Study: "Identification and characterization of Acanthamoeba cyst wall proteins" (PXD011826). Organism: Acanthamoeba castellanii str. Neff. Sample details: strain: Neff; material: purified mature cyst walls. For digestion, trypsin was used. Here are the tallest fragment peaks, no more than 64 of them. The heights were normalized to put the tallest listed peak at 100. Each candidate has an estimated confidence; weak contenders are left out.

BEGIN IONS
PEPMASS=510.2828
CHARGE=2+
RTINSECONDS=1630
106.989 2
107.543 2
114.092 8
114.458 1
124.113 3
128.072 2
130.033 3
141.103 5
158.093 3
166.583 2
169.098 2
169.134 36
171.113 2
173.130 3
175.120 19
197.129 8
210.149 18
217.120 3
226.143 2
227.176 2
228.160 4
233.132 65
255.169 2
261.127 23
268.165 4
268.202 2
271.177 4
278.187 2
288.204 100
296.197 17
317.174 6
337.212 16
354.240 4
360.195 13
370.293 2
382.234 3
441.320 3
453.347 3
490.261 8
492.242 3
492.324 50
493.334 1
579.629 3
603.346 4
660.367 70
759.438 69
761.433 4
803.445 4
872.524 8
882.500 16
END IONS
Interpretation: M[+15.9949]LVGLSDLR
How sure: confident
Modifications: oxidation on M1; Elemental formula: C43H78N12O14S; Calculated mass: 1018.5481 Da; Intensity explained: 65%; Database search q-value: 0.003; Source protein: GAR domain-containing protein (ACA1_158000, L8HCF8); Protein positions: 1088-1096; Observed mass: 1018.551 Da; Order not shown by the fragments: S6-D7
Marked peaks:
- y(1)-NH3, 158.093
- internal GL, 171.113
- y(1), 175.120
- b(2)-CH4SO, 197.129
- a(2), 233.132
- b(2), 261.127
- y(2)-NH3, 271.177
- y(2), 288.204
- b(3)-CH4SO, 296.197
- b(3), 360.195
- y(4), 490.261
- y(5), 603.346
- y(6), 660.367
- y(7), 759.438
- y(8), 872.524